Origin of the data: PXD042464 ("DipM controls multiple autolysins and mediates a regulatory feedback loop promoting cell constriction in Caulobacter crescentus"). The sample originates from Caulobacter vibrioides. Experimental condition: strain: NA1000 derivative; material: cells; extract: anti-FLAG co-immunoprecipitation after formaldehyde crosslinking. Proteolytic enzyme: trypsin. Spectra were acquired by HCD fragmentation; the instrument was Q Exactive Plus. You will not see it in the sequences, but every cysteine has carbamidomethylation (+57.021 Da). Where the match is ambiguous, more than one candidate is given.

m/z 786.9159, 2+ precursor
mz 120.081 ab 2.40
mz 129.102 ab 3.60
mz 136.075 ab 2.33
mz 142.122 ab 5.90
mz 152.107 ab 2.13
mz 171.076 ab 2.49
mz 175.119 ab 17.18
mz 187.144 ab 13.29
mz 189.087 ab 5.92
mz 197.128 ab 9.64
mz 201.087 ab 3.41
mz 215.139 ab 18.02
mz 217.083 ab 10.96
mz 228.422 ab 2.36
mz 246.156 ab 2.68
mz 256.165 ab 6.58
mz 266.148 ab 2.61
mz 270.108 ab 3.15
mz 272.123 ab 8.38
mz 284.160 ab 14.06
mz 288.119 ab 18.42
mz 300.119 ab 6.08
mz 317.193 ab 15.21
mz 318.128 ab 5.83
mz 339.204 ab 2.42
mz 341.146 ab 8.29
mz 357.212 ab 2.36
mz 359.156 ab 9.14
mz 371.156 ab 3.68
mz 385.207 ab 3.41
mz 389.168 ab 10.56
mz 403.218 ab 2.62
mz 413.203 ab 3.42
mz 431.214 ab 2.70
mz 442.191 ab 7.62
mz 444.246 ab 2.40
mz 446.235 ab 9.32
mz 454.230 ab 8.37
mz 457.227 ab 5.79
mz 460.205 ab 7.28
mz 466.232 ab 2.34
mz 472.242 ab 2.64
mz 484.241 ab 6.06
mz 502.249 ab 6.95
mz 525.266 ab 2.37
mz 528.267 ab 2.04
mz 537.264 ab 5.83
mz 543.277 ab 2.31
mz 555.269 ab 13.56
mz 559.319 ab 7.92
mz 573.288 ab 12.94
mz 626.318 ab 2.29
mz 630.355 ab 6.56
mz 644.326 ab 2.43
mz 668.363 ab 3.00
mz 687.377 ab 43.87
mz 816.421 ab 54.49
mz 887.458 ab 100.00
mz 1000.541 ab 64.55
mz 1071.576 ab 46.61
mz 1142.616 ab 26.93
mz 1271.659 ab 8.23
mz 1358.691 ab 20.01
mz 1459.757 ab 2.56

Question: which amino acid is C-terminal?
Arginine, written R.

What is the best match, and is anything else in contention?
LTSEAALAEGALEAAR (prob. 99%)

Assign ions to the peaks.
mz,ion
171.076,int. TS-H2O
175.119,y1
187.144,a2
189.087,int. TS
197.128,b2-H2O
201.087,int. EA
215.139,b2
217.083,int. SE
246.156,y2
256.165,int. AAL
270.108,int. SEA-H2O
272.123,int. EAA
284.160,b3-H2O
288.119,int. SEA
300.119,int. TSE-H2O
317.193,y3
318.128,int. TSE
359.156,int. SEAA
385.207,int. EAAL
389.168,int. TSEA
403.218,a4
413.203,b4-H2O
431.214,b4
446.235,y4
484.241,b5-H2O
502.249,b5
559.319,y5
573.288,b6
630.355,y6
668.363,b7-H2O
687.377,y7
816.421,y8
887.458,y9
1000.541,y10
1071.576,y11
1142.616,y12
1271.659,y13
1358.691,y14

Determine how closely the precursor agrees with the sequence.
Referenced to the computed m/z of 786.9150, the error is +1.1 ppm.

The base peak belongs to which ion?
It is y9 at m/z 887.458: the last 9 residues (AEGALEAAR), charge 1+.

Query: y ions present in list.
y1, y2, y3, y4, y5, y6, y7, y8, y9, y10, y11, y12, y13 and y14.

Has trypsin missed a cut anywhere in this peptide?
There are none.